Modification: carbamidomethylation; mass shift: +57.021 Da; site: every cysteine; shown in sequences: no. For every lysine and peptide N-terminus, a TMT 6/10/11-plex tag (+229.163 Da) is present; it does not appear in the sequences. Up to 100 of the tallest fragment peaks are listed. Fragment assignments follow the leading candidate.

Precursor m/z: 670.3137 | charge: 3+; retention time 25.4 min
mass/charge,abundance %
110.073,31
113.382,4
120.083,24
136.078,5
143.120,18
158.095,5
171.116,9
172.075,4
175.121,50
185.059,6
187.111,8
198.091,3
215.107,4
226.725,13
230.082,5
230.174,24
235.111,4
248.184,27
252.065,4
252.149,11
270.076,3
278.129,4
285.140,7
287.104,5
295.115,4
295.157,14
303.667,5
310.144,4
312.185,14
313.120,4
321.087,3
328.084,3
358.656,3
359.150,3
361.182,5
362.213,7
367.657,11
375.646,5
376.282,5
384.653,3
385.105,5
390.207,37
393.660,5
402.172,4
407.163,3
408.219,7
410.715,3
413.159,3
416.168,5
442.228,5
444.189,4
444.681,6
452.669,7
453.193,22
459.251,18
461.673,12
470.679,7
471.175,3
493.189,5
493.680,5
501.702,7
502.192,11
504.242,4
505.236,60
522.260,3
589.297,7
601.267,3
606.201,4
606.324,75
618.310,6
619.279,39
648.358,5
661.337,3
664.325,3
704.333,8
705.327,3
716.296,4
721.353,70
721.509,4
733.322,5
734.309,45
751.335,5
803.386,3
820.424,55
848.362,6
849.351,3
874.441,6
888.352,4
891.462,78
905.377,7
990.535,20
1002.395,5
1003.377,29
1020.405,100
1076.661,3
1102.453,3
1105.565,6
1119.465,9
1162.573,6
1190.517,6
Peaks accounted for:
H immonium: 110.073
F immonium: 120.083
int(VA-CO): 143.120
y1-NH3: 158.095
int(VA): 171.116
int(NG): 172.075
y1: 175.121
int(DV-CO): 187.111
int(DV): 215.107
int(ND): 230.082
whole tag: 230.174
int(FH): 285.140
int(DNG): 287.104
y2-NH3: 295.157
y4^2: 303.667
y2: 312.185
y5^2: 361.182
a1: 362.213
b1: 390.207
y6^2: 410.715
y3-NH3: 442.228
y3: 459.251
b2: 504.242
y4-NH3: 589.297
b3-NH3: 601.267
y4: 606.324
b3: 618.310
p-H2O^3: 664.325
y5-NH3: 704.333
a4: 705.327
b4-NH3: 716.296
y5: 721.353
b4: 733.322
y6-NH3: 803.386
y6: 820.424
y7-NH3: 874.441
y7: 891.462
y8: 990.535
b7-NH3: 1002.395
y9: 1105.565
y10: 1162.573
Call: CNNDNGDVAVDFFHR
Reliability: 0.99
Alternatives: n/a
Modifications: only the fixed ones
Chemical formula: C82[13C]4H126N25[15N]O28S
Intensity explained: 53%
Bond coverage: 14 of 14
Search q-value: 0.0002
Order taken from the database: none

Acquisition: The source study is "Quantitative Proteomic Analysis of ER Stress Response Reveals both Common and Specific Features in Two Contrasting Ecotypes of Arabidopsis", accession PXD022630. Sample source (organism): Arabidopsis thaliana. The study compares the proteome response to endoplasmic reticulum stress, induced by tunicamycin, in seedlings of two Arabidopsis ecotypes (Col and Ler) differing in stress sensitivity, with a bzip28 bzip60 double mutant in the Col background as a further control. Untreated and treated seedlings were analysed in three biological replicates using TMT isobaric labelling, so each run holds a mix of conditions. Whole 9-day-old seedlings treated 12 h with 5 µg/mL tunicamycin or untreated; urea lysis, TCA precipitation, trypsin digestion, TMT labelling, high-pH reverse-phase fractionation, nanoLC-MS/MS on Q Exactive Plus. Recorded for this sample: material: whole seedlings. Cleaved with trypsin. Fragmentation = HCD.